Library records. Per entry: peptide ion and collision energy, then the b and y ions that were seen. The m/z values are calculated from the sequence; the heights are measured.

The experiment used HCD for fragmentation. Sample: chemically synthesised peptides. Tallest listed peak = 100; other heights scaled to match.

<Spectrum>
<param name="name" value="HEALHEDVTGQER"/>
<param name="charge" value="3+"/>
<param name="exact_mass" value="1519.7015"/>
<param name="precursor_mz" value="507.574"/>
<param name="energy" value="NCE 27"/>
<mz>175.1190 267.1088 294.6481 295.6483 304.1616 338.1459 359.1694 416.6828 432.2201 451.2299 466.2170 467.2173 489.2416 516.7409 535.7467 545.2516 588.2889 590.2892 592.2888 609.2809 627.8073 673.8022 689.3577 692.3286 717.3315 804.3846 832.3584 931.4268 933.4272 1070.4861</mz>
<intensity>8 10 41 3 2 3 37 100 4 21 34 4 35 12 9 1 14 66 5 3 20 4 25 24 1 37 3 3 21 1</intensity>
<assignment>"y1" "b2" "b5^2" "y5^2" "y2" "b3" "b6^2" "b7^2" "y3" "b4" "b8^2" "y8^2" "y4" "b9^2" "y9^2" "b10^2" "b5" "y5" "y10^2" "b11^2" "y11^2" "b12^2" "y6" "y12^2" "b6" "y7" "b7" "b8" "y8" "y9"</assignment>
</Spectrum>

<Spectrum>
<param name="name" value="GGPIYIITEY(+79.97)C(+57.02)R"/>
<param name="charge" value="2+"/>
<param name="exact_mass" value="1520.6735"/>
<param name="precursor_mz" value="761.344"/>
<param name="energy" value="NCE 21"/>
<mz>175.1190 212.1030 325.1870 335.1496 488.2504 578.1793 599.2542 601.3344 704.3226 707.2219 714.4185 808.2695 815.4662 921.3536 944.5088 1034.4376 1187.5385 1197.5010 1310.5851</mz>
<intensity>2 9 31 7 56 25 6 78 30 27 60 100 16 100 9 79 5 71 3</intensity>
<assignment>"y1" "b3" "b4" "y2" "b5" "y3" "y8^2" "b6" "y10^2" "y4" "b7" "y5" "b8" "y6" "b9" "y7" "b10" "y8" "y9"</assignment>
</Spectrum>

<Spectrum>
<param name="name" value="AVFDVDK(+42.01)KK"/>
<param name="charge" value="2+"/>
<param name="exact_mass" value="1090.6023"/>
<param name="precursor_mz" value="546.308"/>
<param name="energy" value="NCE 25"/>
<mz>147.1128 171.1128 275.2078 318.1812 330.2080 387.7214 433.2082 445.3133 461.2556 510.7899 532.2766 560.3402 647.3035 659.4086 774.4356 921.5040</mz>
<intensity>3 27 2 4 2 2 6 5 100 12 2 9 2 10 15 34</intensity>
<assignment>"y1" "b2" "y2" "b3" "y5^2" "y6^2" "b4" "y3" "y7^2" "y8^2" "b5" "y4" "b6" "y5" "y6" "y7"</assignment>
</Spectrum>

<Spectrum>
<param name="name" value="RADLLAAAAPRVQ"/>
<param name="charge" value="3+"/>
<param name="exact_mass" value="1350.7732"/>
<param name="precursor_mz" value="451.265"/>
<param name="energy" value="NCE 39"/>
<mz>147.0764 228.1455 246.1448 250.1530 285.1739 285.6715 320.6925 343.1725 402.2459 456.2565 499.2987 569.3406 570.3358 640.3777 641.3729 711.4148 712.4100 782.4519 783.4471</mz>
<intensity>6 3 8 15 3 3 5 85 6 76 100 58 48 55 50 25 25 6 13</intensity>
<assignment>"y1" "b2" "y2" "y4^2" "b5^2" "y5^2" "b6^2" "b3" "y3" "b4" "y4" "b5" "y5" "b6" "y6" "b7" "y7" "b8" "y8"</assignment>
</Spectrum>

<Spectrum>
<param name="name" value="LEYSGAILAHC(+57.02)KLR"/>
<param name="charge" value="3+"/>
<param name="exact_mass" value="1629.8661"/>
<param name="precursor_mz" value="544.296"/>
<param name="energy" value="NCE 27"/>
<mz>243.1339 406.1973 449.2580 505.8000 541.3186 569.8293 576.3286 613.3453 694.8770 713.3875 759.3983 784.4247 897.5087 1010.5928</mz>
<intensity>28 2 1 3 2 14 2 28 100 4 21 4 6 2</intensity>
<assignment>"b2" "b3" "y7^2" "y8^2" "y9^2" "y10^2" "y4" "y11^2" "y12^2" "y5" "y13^2" "y6" "y7" "y8"</assignment>
</Spectrum>

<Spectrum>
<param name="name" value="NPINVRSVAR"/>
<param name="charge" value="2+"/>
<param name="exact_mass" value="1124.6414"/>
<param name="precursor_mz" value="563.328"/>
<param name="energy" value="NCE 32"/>
<mz>175.1190 212.1030 246.1561 325.1870 344.2166 345.2245 401.2381 432.2565 439.2299 457.7802 506.3065 538.2984 588.3576 687.4260 694.3995 781.4315 801.4689 880.4999 914.5530 951.5370</mz>
<intensity>100 18 8 41 3 5 5 25 8 12 45 16 4 4 8 4 9 8 4 56</intensity>
<assignment>"y1" "b2" "y2" "b3" "y6^2" "y3" "y7^2" "y4" "b4" "y8^2" "y9^2" "b5" "y5" "y6" "b6" "b7" "y7" "b8" "y8" "b9"</assignment>
</Spectrum>

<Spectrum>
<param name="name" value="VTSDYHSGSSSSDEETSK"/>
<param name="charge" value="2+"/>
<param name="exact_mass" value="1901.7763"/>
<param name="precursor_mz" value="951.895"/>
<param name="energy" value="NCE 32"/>
<mz>234.1448 335.1925 464.2351 593.2777 655.7602 669.2762 703.3046 750.8079 790.3366 851.8373 969.4007 1056.4327 1113.4542 1200.4862 1310.5132 1337.5452</mz>
<intensity>38 45 16 14 16 24 30 18 16 36 17 17 46 100 26 57</intensity>
<assignment>"y2" "y3" "y4" "y5" "b13^2" "y13^2" "b6" "y14^2" "b7" "y16^2" "y9" "y10" "y11" "y12" "b13" "y13"</assignment>
</Spectrum>

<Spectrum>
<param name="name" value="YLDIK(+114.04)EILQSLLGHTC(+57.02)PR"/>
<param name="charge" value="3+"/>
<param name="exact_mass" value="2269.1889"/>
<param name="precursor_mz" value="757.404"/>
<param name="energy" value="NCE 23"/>
<mz>175.1190 272.1717 277.1547 335.6581 364.1689 392.1816 420.7109 432.2024 505.2657 520.7689 533.2501 584.7982 641.3403 659.3561 670.3090 697.8823 715.8981 727.3304 747.4036 762.4036 840.4145 869.4803 876.4462 883.4725 940.0145 953.4985 989.5302 997.5280 1040.5305 1102.6143</mz>
<intensity>7 5 67 9 10 76 11 12 23 15 17 16 27 9 19 22 10 53 36 86 35 7 8 100 34 6 23 100 10 6</intensity>
<assignment>"y1" "y2" "b2" "y5^2" "y6^2" "b3" "y7^2" "y3" "b4" "y9^2" "y4" "y10^2" "y11^2" "b10^2" "y5" "y12^2" "b11^2" "y6" "b5" "y13^2" "y7" "b14^2" "b6" "y14^2" "y15^2" "y8" "b7" "y16^2" "y9" "b8"</assignment>
</Spectrum>

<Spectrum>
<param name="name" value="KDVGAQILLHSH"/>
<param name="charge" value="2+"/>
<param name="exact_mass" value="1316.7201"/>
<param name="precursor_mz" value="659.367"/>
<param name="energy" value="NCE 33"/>
<mz>156.0768 243.1088 244.1292 343.1976 380.1677 400.2191 471.2562 488.2722 493.2518 538.3166 581.8326 595.3198 599.3148 606.3358 712.3988 719.4199 825.4828 847.4785 918.5156 938.5670 975.5370 1074.6055 1075.6259 1162.6578 1189.6324</mz>
<intensity>100 42 14 10 25 3 2 2 9 4 4 2 4 10 6 6 6 3 2 8 8 5 9 5 5</intensity>
<assignment>"y1" "y2" "b2" "b3" "y3" "b4" "b5" "y9^2" "y4" "b10^2" "b11^2" "y11^2" "b6" "y5" "b7" "y6" "b8" "y7" "y8" "b9" "y9" "y10" "b10" "b11" "y11"</assignment>
</Spectrum>